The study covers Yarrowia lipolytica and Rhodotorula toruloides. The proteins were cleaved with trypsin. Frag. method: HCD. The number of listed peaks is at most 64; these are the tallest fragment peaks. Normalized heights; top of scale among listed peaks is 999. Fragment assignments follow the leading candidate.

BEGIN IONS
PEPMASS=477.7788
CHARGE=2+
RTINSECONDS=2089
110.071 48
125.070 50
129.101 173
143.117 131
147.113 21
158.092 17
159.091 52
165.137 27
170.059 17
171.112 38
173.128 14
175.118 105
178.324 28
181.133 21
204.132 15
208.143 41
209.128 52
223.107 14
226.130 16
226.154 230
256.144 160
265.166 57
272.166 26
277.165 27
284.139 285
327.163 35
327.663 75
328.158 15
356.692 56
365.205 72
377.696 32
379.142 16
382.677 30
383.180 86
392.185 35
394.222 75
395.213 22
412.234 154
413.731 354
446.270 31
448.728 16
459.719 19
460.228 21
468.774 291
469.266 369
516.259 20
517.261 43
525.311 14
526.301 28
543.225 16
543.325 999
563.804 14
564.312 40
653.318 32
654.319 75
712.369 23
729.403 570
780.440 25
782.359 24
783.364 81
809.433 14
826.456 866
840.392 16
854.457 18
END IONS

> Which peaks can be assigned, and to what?
| m/z | ion |
|---|---|
| 158.092 | y1-17 |
| 159.091 | immonium W |
| 175.118 | y1 |
| 208.143 | b2-18 |
| 209.128 | b2-17 |
| 226.154 | b2 |
| 256.144 | internal-PW-28 |
| 272.166 | y5(2+) |
| 284.139 | internal-PW |
| 356.692 | y6-17(2+) |
| 365.205 | y6(2+) |
| 394.222 | b3-18 |
| 412.234 | b3 |
| 413.731 | y7(2+) |
| 446.270 | y4 |
| 468.774 | prec-18(2+) |
| 469.266 | prec-17(2+) |
| 525.311 | y5-18 |
| 526.301 | y5-17 |
| 543.325 | y5 |
| 729.403 | y6 |
| 780.440 | b7 |
| 809.433 | y7-17 |
| 826.456 | y7 |

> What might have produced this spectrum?
KPWPSIAR
Est. probability: 0.99
Close rivals: none close

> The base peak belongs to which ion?
m/z 543.325 is y5: the last 5 residues (PSIAR), charge 1+.